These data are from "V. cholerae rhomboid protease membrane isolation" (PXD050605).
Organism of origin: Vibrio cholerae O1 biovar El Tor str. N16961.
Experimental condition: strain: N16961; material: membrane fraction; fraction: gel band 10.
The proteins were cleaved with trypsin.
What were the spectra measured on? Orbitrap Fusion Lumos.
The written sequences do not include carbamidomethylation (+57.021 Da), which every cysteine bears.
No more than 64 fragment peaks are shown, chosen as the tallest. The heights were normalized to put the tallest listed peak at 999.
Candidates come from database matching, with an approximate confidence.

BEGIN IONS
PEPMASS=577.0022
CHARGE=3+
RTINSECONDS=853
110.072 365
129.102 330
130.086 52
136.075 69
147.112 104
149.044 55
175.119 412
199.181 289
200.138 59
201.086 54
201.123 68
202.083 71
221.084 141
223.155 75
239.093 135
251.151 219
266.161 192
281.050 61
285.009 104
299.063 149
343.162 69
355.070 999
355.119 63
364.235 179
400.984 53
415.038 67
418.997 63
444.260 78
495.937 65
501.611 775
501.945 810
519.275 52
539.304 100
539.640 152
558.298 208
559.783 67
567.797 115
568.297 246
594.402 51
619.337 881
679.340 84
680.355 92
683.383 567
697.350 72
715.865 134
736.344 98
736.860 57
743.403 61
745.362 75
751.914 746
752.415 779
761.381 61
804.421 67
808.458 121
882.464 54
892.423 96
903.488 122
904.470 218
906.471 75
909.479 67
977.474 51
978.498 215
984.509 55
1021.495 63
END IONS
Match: IIHKPRPTLDNPTAR [very strong]
Modifications: none
Elemental formula: C76H129N25O21
Monoisotopic mass: 1727.9795 Da
Bond coverage: 8 of 14
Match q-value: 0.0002
Measured neutral mass: 1727.985 Da
Order taken from the database: P5-R6, P7-D10, P12-A14
Peak assignments: H immonium = 110.072 | y1 = 175.119 | a2 = 199.181 | LDN internal = 343.162 | b3 = 364.235 | y4 = 444.260 | y13+++ = 501.611 | y13+++ isotope = 501.945 | y14+++ = 539.304 | y14+++ isotope = 539.640 | y5 = 558.298 | y11++ = 619.337 | y12++ = 683.383 | y13-NH3++ = 743.403 | y13++ = 751.914 | y13++ isotope = 752.415 | y14++ = 808.458 | y9 = 984.509